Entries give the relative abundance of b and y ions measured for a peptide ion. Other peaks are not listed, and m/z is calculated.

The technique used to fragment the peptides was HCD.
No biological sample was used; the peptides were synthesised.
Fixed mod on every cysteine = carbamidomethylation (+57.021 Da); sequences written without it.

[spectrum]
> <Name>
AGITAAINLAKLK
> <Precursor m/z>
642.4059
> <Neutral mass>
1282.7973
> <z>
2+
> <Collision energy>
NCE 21
m/z, RA, ion
147.113, 21, y1
242.150, 18, b3
260.197, 21, y2
343.198, 28, b4
388.292, 21, y3
414.235, 29, b5
459.329, 14, y4
471.311, 7, y9++
485.272, 32, b6
521.835, 100, y10++
572.413, 5, y5
578.377, 26, y11++
598.356, 13, b7
606.887, 15, y12++
686.456, 51, y6
799.540, 54, y7
825.483, 8, b9
870.577, 77, y8
896.520, 13, b10
941.614, 53, y9
1024.615, 15, b11
1042.662, 47, y10
1137.699, 21, b12

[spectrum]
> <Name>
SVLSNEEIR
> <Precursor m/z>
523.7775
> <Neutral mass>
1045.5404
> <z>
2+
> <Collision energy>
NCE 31
m/z, RA, ion
175.119, 10, y1
187.108, 58, b2
288.203, 11, y2
300.192, 8, b3
330.669, 2, y5++
387.224, 2, b4
417.246, 7, y3
430.727, 13, y7++
501.267, 1, b5
546.288, 9, y4
660.331, 27, y5
747.363, 86, y6
860.447, 100, y7

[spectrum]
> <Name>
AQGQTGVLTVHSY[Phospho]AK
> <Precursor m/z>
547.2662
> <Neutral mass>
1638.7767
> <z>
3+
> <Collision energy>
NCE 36
m/z, RA, ion
147.113, 44, y1
200.103, 56, b2
257.124, 13, b3
343.139, 30, y5++
443.197, 10, y7++
461.180, 12, y3
499.739, 34, y8++
548.212, 93, y4
577.784, 12, y10++
628.308, 28, y11++
685.271, 100, y5
784.339, 42, y6
885.387, 66, y7
998.471, 78, y8
1154.561, 25, y10
1255.608, 11, y11

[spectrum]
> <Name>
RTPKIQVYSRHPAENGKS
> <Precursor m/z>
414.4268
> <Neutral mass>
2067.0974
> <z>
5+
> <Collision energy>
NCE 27
m/z, RA, ion
106.050, 11, y1
234.145, 3, y2
242.156, 3, b4++
258.156, 7, b2
291.166, 4, y3
298.698, 5, b5++
351.674, 34, y7++
362.727, 3, b6++
405.209, 9, y4
410.575, 10, b10+++
412.261, 6, b7++
448.893, 1, y12+++
456.262, 100, b11+++
483.304, 12, b4
488.613, 4, b12+++
491.580, 3, y13+++
512.292, 15, b13+++
529.274, 2, y14+++
534.252, 12, y5
541.771, 2, y10++
555.306, 10, b14+++
593.320, 4, b15+++
605.289, 5, y6
612.327, 5, b16+++
615.359, 17, b10++
623.302, 3, y11++
672.836, 2, y12++
683.889, 3, b11++

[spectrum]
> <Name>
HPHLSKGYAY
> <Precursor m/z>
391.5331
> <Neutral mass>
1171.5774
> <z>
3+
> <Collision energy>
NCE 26
m/z, RA, ion
182.081, 100, y1
186.593, 8, b3++
235.119, 57, b2
243.135, 4, b4++
253.118, 17, y2
286.651, 3, b5++
350.698, 3, b6++
372.178, 27, b3
379.209, 7, b7++
401.211, 3, y7++
460.741, 16, b8++
469.740, 12, y8++
485.262, 4, b4
496.259, 50, b9++
518.267, 26, y9++
572.294, 6, b5
601.298, 6, y5
688.330, 25, y6
700.389, 2, b6
757.410, 10, b7
801.414, 8, y7